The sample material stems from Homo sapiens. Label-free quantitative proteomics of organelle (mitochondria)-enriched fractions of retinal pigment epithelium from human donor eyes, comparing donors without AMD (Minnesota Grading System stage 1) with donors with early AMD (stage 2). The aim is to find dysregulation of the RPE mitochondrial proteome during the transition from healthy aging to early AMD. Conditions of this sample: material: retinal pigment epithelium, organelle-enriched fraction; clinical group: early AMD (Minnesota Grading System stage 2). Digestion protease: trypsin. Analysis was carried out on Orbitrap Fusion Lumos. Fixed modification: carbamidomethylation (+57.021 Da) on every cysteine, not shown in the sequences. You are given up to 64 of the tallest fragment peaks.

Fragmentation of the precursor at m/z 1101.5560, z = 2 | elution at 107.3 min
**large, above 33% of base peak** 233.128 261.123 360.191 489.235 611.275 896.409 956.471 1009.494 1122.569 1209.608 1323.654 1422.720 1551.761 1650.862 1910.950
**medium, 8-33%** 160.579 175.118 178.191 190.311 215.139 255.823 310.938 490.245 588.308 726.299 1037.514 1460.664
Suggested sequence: KYPYVEVNSILGIDSAYDR
Posterior probability: 99%
PTMs: none; Calculated mass: 2201.1004 Da; Intensity explained: 79%; Cleavages seen: 12 of 18; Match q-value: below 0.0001; Protein: UDP-glucose:glycoprotein glucosyltransferase 1 (UGGT1, Q9NYU2); Protein's organism: Homo sapiens; Measured neutral mass: 2201.097 Da
Marked peaks: y14 (1551.761), y12 (1323.654), y8 (896.409), y17 (1910.950), y9 (1009.494), y11 (1209.608), int. PYVE (489.235), y13 (1422.720), int. YP (261.123), int. PYV (360.191), y5 (611.275), y10 (1122.569), int. YP-CO (233.128), b10-H2O²⁺ (588.308), y6 (726.299), y18²⁺ (1037.514), y1 (175.118)